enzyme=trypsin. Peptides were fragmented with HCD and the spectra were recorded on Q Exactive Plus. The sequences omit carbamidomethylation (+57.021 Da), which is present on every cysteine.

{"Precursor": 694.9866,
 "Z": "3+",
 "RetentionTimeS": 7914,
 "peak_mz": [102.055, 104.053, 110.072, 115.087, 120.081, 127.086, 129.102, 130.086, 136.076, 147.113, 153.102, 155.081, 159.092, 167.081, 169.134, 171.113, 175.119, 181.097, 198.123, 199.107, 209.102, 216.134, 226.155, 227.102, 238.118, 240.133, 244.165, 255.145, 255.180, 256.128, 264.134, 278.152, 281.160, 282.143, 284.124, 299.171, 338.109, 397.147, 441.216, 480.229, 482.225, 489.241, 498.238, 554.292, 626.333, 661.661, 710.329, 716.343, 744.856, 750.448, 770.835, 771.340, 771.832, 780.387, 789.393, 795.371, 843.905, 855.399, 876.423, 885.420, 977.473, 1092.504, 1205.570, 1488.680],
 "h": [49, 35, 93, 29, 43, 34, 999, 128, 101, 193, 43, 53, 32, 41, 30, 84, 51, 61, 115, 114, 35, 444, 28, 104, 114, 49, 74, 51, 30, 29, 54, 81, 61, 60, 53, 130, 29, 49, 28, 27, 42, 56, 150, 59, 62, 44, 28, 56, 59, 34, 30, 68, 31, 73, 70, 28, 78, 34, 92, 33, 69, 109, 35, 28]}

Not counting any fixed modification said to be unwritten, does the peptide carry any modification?
Affirmative: phosphorylation on T3.

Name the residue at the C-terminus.
Lysine, symbol K.

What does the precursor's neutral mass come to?
The value is 2081.938 Da, the product of (m/z − 1.00728) and 3.

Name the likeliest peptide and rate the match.
* SKT(+79.97)PTGPELDTSYKGYMK | near certain, 98%

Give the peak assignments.
y1+ 147.113; y2+ 278.152; y3+ 441.216; y4+ 498.238; y5+ 626.333; y6+ 789.393; y7+ 876.423; y8+ 977.473; y8++ 489.241; y9+ 1092.504; y12++ 716.343; y13++ 744.856; y14++ 795.371; y15++ 843.905; b2+ 216.134; b3+ 397.147; y1-H2O+ 129.102; y1-NH3+ 130.086; y4-H2O+ 480.229; y16-H3PO4++ 885.420; b2-H2O+ 198.123; b2-NH3+ 199.107; b3-H3PO4+ 299.171; b6-H3PO4+ 554.292; b8-H3PO4+ 780.387; internal-GP-CO 127.086; internal-GP 155.081; internal-PE 227.102; internal-PTG-H2O 238.118; internal-PTG 256.128; internal-GPE 284.124; internal-PTGPE 482.225; Imm-E 102.055; Imm-M 104.053; Imm-Y 136.076

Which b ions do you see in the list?
b2 and b3.

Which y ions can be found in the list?
y1, y2, y3, y4, y5, y6, y7, y8, y9, y12, y13, y14 and y15.